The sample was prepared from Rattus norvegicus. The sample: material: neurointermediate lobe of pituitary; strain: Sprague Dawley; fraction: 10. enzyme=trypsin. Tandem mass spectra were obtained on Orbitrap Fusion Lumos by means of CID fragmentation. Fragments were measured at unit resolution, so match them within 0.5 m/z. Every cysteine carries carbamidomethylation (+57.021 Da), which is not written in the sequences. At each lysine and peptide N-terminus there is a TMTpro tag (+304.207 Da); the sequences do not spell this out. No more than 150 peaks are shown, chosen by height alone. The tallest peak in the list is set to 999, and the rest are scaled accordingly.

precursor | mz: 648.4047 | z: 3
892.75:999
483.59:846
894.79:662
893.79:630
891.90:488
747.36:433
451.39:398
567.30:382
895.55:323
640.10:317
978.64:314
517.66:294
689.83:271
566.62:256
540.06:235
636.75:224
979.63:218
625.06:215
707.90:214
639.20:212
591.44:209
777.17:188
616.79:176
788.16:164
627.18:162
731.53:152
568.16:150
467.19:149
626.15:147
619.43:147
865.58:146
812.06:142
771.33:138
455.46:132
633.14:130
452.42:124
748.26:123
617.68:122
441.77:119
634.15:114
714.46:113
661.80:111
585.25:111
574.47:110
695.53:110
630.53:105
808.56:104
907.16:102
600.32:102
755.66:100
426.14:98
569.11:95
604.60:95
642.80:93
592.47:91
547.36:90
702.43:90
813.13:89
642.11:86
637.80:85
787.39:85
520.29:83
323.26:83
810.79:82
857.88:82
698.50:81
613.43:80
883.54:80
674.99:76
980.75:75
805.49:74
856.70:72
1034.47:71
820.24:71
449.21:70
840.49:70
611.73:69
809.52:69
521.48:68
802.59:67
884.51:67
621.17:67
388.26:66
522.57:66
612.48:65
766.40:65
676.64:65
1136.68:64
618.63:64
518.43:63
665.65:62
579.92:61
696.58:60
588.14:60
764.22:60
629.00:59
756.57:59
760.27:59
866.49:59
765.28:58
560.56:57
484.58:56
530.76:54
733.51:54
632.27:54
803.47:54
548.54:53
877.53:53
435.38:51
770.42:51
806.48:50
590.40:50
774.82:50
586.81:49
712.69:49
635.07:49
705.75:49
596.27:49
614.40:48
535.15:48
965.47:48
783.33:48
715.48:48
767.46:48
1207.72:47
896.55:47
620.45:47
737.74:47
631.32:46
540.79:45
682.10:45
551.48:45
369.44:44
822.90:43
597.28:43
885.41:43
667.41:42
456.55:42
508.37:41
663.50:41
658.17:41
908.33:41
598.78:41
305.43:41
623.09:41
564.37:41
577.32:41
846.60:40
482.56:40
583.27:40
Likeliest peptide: KLDLGLEDK (confidence 99%)
Modifications: only the fixed ones
Chemical formula: C69[13C]21H154N14[15N]6O25
Mass error: +0.1 ppm
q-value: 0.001
Source protein: DNA repair protein XRCC1 (Xrcc1, Q9ESZ0)
Residues: 249-257
Residues the ladder does not order: K1-L2
Identified fragments:
- 426.14: b2 2+
- 451.39: y1
- 452.42: y1 M+1
- 483.59: b3 2+
- 540.06: b4 2+
- 547.36: y7 2+
- 625.06: b6 2+
- 642.80: prec-H2O 3+
- 689.83: b7 2+
- 695.53: y3
- 696.58: y3 M+1
- 747.36: b8 2+
- 808.56: y4
- 809.52: y4 M+1
- 865.58: y5
- 866.49: y5 M+1
- 978.64: y6
- 979.63: y6 M+1